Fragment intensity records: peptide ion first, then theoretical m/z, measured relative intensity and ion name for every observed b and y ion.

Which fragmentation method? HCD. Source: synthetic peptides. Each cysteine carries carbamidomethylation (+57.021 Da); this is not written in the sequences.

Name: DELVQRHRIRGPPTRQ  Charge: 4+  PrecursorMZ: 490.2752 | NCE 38
1. 147.076 <19> = y1
2. 245.077 <100> = b2
3. 299.669 <6> = y5(2+)
4. 303.178 <6> = y2
5. 358.161 <16> = b3
6. 360.884 <3> = y9(3+)
7. 404.225 <16> = y3
8. 406.571 <19> = y10(3+)
9. 435.250 <22> = b10(3+)
10. 454.257 <50> = b11(3+)
11. 462.772 <9> = y8(2+)
12. 486.608 <25> = b12(3+)
13. 501.278 <78> = y4
14. 517.778 <6> = b8(2+)
15. 518.959 <3> = b13(3+)
16. 534.313 <25> = y13(3+)
17. 552.641 <25> = b14(3+)
18. 572.008 <44> = y14(3+)
19. 598.331 <34> = y5
20. 604.675 <6> = b15(3+)
21. 609.352 <47> = y10(2+)
22. 615.022 <9> = y15(3+)
23. 655.352 <22> = y6
24. 741.389 <3> = b6
25. 828.458 <3> = b14(2+)

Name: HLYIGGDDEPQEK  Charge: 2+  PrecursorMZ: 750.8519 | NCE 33
1. 147.113 <5> = y1
2. 251.150 <100> = b2
3. 276.155 <10> = y2
4. 373.172 <2> = y6(2+)
5. 404.214 <3> = y3
6. 414.214 <30> = b3
7. 501.267 <71> = y4
8. 527.298 <11> = b4
9. 584.319 <3> = b5
10. 630.309 <13> = y5
11. 745.336 <8> = y6
12. 756.367 <3> = b7
13. 860.363 <2> = y7
14. 871.394 <7> = b8
15. 917.385 <6> = y8
16. 974.406 <29> = y9
17. 1000.437 <17> = b9
18. 1087.490 <20> = y10
19. 1225.548 <3> = b11
20. 1250.554 <39> = y11
21. 1354.591 <1> = b12
22. 1363.638 <9> = y12

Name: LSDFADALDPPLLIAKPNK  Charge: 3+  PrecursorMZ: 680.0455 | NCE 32
1. 147.113 <1> = y1
2. 201.123 <11> = b2
3. 261.156 <1> = y2
4. 316.150 <17> = b3
5. 358.208 <19> = y3
6. 463.219 <2> = b4
7. 486.303 <7> = y4
8. 497.326 <7> = y9(2+)
9. 534.256 <3> = b5
10. 545.853 <100> = y10(2+)
11. 557.341 <11> = y5
12. 603.366 <6> = y11(2+)
13. 649.283 <3> = b6
14. 659.908 <2> = y12(2+)
15. 670.425 <12> = y6
16. 695.427 <4> = y13(2+)
17. 720.320 <5> = b7
18. 752.940 <5> = y14(2+)
19. 783.509 <10> = y7
20. 788.459 <4> = y15(2+)
21. 861.993 <1> = y16(2+)
22. 896.593 <4> = y8
23. 919.507 <1> = y17(2+)
24. 948.431 <4> = b9
25. 963.023 <2> = y18(2+)
26. 993.646 <14> = y9
27. 1090.698 <43> = y10
28. 1205.725 <11> = y11
29. 1318.809 <3> = y12

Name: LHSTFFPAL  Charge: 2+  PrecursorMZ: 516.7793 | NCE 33
1. 132.102 <22> = y1
2. 203.139 <7> = y2
3. 251.150 <18> = b2
4. 300.192 <48> = y3
5. 338.182 <6> = b3
6. 367.187 <2> = b6(2+)
7. 415.713 <2> = b7(2+)
8. 439.230 <4> = b4
9. 447.260 <2> = y4
10. 586.298 <38> = b5
11. 733.367 <100> = b6
12. 830.420 <1> = b7
13. 901.457 <7> = b8

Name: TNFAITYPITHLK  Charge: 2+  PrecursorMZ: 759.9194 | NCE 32
1. 147.113 <4> = y1
2. 216.098 <100> = b2
3. 260.197 <5> = y2
4. 354.724 <1> = y6(2+)
5. 363.166 <72> = b3
6. 397.256 <22> = y3
7. 434.203 <42> = b4
8. 436.255 <2> = y7(2+)
9. 498.303 <25> = y4
10. 543.321 <2> = y9(2+)
11. 547.287 <7> = b5
12. 611.388 <3> = y5
13. 630.325 <3> = b11(2+)
14. 648.335 <3> = b6
15. 652.374 <2> = y11(2+)
16. 708.440 <95> = y6
17. 871.504 <40> = y7
18. 972.551 <96> = y8
19. 1085.635 <54> = y9
20. 1156.672 <39> = y10
21. 1303.741 <15> = y11

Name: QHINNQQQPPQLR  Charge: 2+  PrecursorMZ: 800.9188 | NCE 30
1. 266.125 <18> = b2
2. 288.203 <5> = y2
3. 379.209 <17> = b3
4. 513.314 <17> = y4
5. 610.367 <100> = y5
6. 736.889 <6> = y12(2+)
7. 738.426 <8> = y6
8. 866.484 <17> = y7
9. 991.470 <8> = b8
10. 994.543 <7> = y8
11. 1108.586 <16> = y9
12. 1222.629 <49> = y10
13. 1335.713 <29> = y11

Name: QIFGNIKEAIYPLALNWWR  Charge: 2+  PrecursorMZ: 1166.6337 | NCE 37
1. 175.119 <28> = y1
2. 242.150 <28> = b2
3. 361.198 <8> = y2
4. 547.278 <6> = y3
5. 661.320 <14> = y4
6. 774.405 <11> = y5
7. 845.442 <11> = y6
8. 958.526 <6> = y7
9. 1055.578 <100> = y8
10. 1218.642 <75> = y9
11. 1331.726 <34> = y10
12. 1402.763 <68> = y11
13. 1531.806 <64> = y12
14. 1659.901 <45> = y13
15. 1944.049 <5> = y16

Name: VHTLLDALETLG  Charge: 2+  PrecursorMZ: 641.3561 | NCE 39
1. 189.123 <39> = y2
2. 237.135 <46> = b2
3. 290.171 <4> = y3
4. 338.182 <28> = b3
5. 340.192 <6> = b6(2+)
6. 375.711 <7> = b7(2+)
7. 451.266 <18> = b4
8. 564.350 <16> = b5
9. 679.377 <39> = b6
10. 750.414 <100> = b7
11. 863.499 <36> = b8
12. 992.541 <12> = b9

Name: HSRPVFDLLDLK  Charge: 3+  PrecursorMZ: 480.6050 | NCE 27
1. 147.113 <13> = y1
2. 225.098 <1> = b2
3. 260.197 <50> = y2
4. 362.698 <2> = b6(2+)
5. 375.224 <1> = y3
6. 381.199 <2> = b3
7. 420.212 <18> = b7(2+)
8. 476.754 <21> = b8(2+)
9. 533.296 <8> = b9(2+)
10. 577.320 <2> = b5
11. 590.809 <100> = b10(2+)
12. 601.392 <2> = y5
13. 608.358 <1> = y10(2+)
14. 647.351 <3> = b11(2+)
15. 651.874 <11> = y11(2+)
16. 716.419 <1> = y6
17. 724.389 <1> = b6
18. 839.416 <3> = b7
19. 952.500 <3> = b8
20. 1180.611 <2> = b10

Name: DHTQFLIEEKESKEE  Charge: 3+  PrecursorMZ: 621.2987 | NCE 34
1. 148.060 <26> = y1
2. 253.093 <100> = b2
3. 277.103 <4> = y2
4. 315.138 <2> = b5(2+)
5. 354.141 <17> = b3
6. 371.680 <3> = b6(2+)
7. 375.187 <6> = y6(2+)
8. 405.198 <13> = y3
9. 428.222 <1> = b7(2+)
10. 439.709 <5> = y7(2+)
11. 482.199 <31> = b4
12. 492.230 <17> = y4
13. 504.230 <3> = y8(2+)
14. 560.772 <5> = y9(2+)
15. 617.314 <2> = y10(2+)
16. 621.273 <28> = y5
17. 629.268 <61> = b5
18. 685.833 <2> = b11(2+)
19. 690.848 <3> = y11(2+)
20. 729.349 <1> = b12(2+)
21. 742.352 <38> = b6
22. 749.368 <17> = y6
23. 754.878 <1> = y12(2+)
24. 793.396 <1> = b13(2+)
25. 805.401 <4> = y13(2+)
26. 855.436 <8> = b7
27. 878.410 <13> = y7
28. 984.479 <3> = b8
29. 1007.453 <16> = y8
30. 1113.521 <2> = b9
31. 1120.537 <9> = y9
32. 1233.621 <3> = y10
33. 1380.689 <2> = y11

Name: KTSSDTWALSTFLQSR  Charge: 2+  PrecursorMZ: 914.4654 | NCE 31
1. 175.119 <21> = y1
2. 230.150 <12> = b2
3. 262.151 <4> = y2
4. 390.210 <8> = y3
5. 503.294 <12> = y4
6. 519.241 <38> = b5
7. 620.289 <8> = b6
8. 650.362 <17> = y5
9. 751.410 <21> = y6
10. 806.368 <17> = b7
11. 838.442 <88> = y7
12. 877.405 <12> = b8
13. 951.526 <75> = y8
14. 990.489 <25> = b9
15. 1022.563 <100> = y9
16. 1208.642 <54> = y10
17. 1309.690 <46> = y11
18. 1424.717 <8> = y12
19. 1511.749 <8> = y13
20. 1598.781 <21> = y14
21. 1699.829 <8> = y15

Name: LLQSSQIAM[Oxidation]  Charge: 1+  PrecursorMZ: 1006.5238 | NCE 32
1. 166.053 <44> = y1
2. 227.175 <44> = b2
3. 237.090 <99> = y2
4. 350.174 <40> = y3
5. 355.234 <100> = b3
6. 442.266 <47> = b4
7. 478.233 <20> = y4
8. 529.298 <59> = b5
9. 565.265 <13> = y5
10. 652.297 <7> = y6
11. 657.357 <72> = b6
12. 770.441 <30> = b7
13. 780.356 <8> = y7
14. 841.478 <8> = b8

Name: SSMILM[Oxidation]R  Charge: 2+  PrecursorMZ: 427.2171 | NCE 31
1. 175.071 <33> = b2
2. 175.119 <16> = y1
3. 274.665 <4> = y4(2+)
4. 306.112 <10> = b3
5. 322.154 <16> = y2
6. 340.185 <6> = y5(2+)
7. 419.196 <2> = b4
8. 435.238 <100> = y3
9. 532.280 <2> = b5
10. 548.323 <89> = y4
11. 679.363 <50> = y5
12. 766.395 <7> = y6